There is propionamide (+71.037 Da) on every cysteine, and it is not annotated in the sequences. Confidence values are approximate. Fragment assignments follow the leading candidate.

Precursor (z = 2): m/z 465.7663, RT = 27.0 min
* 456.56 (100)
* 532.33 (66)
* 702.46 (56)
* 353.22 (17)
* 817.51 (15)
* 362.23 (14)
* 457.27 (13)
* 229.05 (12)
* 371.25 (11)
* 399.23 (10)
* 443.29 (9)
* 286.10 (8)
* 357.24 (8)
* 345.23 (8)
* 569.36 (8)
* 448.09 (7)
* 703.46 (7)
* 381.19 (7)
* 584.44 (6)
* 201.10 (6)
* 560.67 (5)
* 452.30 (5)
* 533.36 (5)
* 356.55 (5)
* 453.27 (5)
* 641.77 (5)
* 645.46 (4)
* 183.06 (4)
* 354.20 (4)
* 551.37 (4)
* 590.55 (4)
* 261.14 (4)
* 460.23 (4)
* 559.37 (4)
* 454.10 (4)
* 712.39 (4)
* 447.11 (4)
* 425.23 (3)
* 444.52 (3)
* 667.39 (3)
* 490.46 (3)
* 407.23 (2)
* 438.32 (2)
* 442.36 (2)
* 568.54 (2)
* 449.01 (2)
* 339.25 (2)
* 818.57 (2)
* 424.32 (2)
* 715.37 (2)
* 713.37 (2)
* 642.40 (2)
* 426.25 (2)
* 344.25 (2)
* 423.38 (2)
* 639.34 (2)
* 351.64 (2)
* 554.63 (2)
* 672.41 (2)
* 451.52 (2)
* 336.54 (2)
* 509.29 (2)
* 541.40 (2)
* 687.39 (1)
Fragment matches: prec-H2O^2 (456.56); y5 (532.33); y7 (702.46); y8 (817.51); y3 (362.23); b2 (229.05); a4 (371.25); b4 (399.23); y4-H2O (443.29); b3 (286.10); y3-NH3 (345.23); b6 (569.36); y7 iso1 (703.46); b4-H2O (381.19); a2 (201.10); b5-H2O (452.30); y5 iso1 (533.36); y6 (645.46); b6-H2O (551.37); y2 (261.14); y8 iso1 (818.57)
Sequence: IDGLAVTNK
Probability: 0.99
Modified residues: none
Calculated monoisotopic mass: 929.5182 Da
Mass error: -0.2 ppm
Bond coverage: 6 of 8
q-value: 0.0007
Measured neutral mass: 929.518 Da
Residues the ladder does not order: A5-V6, N8-K9

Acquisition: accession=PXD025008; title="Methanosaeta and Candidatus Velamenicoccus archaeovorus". Conditions of this sample: run type: fraction series; organism: Methanosaeta and Candidatus Velamenicoccus archaeovorus (enrichment culture); material: cells; medium: methanogenic medium with limonene as carbon source; extract: 10 000 S pellet (10kS cells); fraction: gel slice 02. The protease used was trypsin. Peptides were fragmented with CID and the spectra were recorded on LTQ Orbitrap Velos. Expect fragment mass errors of up to 0.5 m/z.